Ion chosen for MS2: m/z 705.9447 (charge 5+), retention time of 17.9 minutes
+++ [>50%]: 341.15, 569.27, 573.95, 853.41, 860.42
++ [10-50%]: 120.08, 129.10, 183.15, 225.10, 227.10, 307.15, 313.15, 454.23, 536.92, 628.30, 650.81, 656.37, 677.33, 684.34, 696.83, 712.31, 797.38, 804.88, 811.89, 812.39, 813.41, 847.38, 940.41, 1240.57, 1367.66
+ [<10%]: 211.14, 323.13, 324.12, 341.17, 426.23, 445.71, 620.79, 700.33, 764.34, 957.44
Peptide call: SHC(+71.04)IAEVEKDAIPENLPPLTADFAEDKDVC(+57.02)K
Probability correct: 35%
Competing matches: none found
Neutral mass: 3524.687 Da
Ions assigned:
- y2, 307.15
- y14++, 804.88
- y14+++, 536.92
- y15++, 853.41
- y15+++, 569.27
- b2, 225.10
- b6, 712.31
- b8, 940.41
- b12, 1367.66
- b12++, 684.34
- b14++, 797.38
- y1-H2O, 129.10
- IP-CO internal, 183.15
- IP internal, 211.14
- PE internal, 227.10
- PEN-H2O internal, 323.13
- PEN internal, 341.15
- IPEN internal, 454.23
- Imm-F, 120.08

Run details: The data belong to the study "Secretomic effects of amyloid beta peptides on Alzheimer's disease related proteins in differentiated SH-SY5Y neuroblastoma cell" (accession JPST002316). The analysed material came from Homo sapiens. Sample details: strain: SH-SY5Y; material: culture medium (secretome); treatment: none; medium: DMEM with 10% FBS; method: nanoLC ZenoTOF 7600 DDA. Proteolytic enzyme: trypsin. MS/MS fragmentation: HCD.